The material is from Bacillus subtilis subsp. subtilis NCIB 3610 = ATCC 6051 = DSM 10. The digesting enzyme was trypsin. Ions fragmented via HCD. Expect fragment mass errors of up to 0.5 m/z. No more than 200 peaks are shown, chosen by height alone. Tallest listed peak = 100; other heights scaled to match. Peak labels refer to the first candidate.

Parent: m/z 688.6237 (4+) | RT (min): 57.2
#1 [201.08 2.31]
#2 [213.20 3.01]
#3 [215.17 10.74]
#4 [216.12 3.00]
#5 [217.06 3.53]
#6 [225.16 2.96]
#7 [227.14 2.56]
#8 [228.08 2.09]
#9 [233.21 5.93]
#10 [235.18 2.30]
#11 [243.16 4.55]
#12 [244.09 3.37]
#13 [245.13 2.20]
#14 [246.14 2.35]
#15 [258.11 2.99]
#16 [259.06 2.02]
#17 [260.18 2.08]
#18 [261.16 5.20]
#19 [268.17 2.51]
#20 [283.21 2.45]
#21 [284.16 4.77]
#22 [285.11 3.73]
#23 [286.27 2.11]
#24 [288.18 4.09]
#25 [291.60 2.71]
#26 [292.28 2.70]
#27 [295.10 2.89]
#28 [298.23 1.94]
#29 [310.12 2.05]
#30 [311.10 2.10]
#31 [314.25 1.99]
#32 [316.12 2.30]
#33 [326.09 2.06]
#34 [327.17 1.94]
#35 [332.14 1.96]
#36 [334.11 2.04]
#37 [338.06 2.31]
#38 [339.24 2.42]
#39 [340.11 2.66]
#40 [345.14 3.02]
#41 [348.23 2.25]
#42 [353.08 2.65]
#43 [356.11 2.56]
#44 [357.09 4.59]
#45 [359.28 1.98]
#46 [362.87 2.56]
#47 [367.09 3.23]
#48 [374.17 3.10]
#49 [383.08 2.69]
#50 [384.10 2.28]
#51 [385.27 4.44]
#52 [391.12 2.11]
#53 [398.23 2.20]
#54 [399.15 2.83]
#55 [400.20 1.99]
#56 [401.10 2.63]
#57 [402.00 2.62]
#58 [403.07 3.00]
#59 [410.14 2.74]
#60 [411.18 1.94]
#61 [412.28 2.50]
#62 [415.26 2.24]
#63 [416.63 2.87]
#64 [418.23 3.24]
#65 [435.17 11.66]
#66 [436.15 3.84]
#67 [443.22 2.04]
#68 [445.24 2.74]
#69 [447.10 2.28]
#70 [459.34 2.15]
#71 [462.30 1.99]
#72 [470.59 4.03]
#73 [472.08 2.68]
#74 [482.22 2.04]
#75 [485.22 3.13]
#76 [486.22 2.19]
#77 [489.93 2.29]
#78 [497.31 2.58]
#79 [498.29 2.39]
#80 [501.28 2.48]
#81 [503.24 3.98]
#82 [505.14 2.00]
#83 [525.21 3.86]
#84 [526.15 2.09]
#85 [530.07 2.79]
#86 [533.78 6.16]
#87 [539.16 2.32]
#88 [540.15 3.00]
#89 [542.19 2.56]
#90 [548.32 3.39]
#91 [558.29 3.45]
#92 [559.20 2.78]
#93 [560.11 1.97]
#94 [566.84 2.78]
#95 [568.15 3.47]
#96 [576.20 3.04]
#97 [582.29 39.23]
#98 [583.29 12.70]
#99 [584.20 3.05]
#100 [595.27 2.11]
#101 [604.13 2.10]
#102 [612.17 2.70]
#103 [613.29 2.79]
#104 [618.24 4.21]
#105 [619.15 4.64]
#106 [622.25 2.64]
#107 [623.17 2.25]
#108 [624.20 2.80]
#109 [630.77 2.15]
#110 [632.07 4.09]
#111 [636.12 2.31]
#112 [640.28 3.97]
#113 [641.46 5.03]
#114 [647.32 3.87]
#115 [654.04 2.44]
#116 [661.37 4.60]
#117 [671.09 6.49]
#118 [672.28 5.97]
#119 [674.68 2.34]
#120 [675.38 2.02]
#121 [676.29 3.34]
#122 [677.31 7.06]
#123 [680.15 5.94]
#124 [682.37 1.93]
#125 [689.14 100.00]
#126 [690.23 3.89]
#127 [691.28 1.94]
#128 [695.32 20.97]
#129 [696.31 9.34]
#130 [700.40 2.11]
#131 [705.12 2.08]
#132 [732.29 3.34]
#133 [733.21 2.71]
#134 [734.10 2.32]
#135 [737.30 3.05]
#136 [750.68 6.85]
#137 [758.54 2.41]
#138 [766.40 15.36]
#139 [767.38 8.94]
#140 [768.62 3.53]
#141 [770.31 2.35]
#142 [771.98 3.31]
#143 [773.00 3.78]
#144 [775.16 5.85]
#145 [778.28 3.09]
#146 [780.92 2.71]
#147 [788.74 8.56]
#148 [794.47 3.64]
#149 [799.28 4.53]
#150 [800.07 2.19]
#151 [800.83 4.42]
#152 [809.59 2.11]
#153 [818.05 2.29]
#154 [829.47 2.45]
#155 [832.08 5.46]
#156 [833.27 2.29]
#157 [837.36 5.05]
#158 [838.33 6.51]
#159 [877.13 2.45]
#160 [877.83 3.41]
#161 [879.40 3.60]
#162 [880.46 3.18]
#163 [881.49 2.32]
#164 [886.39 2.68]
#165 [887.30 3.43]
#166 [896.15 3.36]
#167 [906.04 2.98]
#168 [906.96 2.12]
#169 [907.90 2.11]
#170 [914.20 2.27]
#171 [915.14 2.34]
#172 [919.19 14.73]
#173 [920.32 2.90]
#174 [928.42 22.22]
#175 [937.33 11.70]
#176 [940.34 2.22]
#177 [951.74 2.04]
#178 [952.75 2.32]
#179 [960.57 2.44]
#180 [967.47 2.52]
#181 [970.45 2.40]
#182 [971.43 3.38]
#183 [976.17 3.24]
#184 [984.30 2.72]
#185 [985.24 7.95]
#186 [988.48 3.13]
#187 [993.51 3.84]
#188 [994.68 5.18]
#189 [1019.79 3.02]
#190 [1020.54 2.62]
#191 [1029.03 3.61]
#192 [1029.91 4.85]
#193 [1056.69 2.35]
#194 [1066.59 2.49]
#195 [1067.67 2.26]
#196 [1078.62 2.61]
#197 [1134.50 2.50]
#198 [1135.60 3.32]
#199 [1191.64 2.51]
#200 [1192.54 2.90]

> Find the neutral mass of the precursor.
It is 2750.466 Da, since (m/z − 1.00728) × 4 gives that value.

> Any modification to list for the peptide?
Yes. What should be reported: oxidation on M4.

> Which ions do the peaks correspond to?
288.18: y2 +LR
435.17: y3 +F
582.29: y4 +F
695.32: y5 +I
766.40: y6 +A
879.40: y7 +L
1191.64: y11
356.11: b3 +EII
503.24: b4 +M(ox)
640.28: b5 +H
737.30: b6 +P
548.32: b10²⁺
993.51: b20²⁺
1029.03: b21²⁺ +A
928.42: b19-H2O²⁺ or b19-NH3²⁺
937.33: b8 or b19²⁺
436.15: y3 isotope
583.29: y4 isotope
696.31: y5 isotope
767.38: y6 isotope

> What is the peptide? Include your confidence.
EIIM(ox)HPISSAIGSHAGPGTLAIFFLR, probability 0.99

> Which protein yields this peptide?
DegV domain-containing protein YitS (yitS, P70945), residues 257 to 282.

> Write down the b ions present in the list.
b3, b4, b5, b6, b10, b20 and b21.

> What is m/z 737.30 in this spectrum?
That's b6 at m/z 737.30, in other words the first 6 residues (EIIMHP), charge 1+.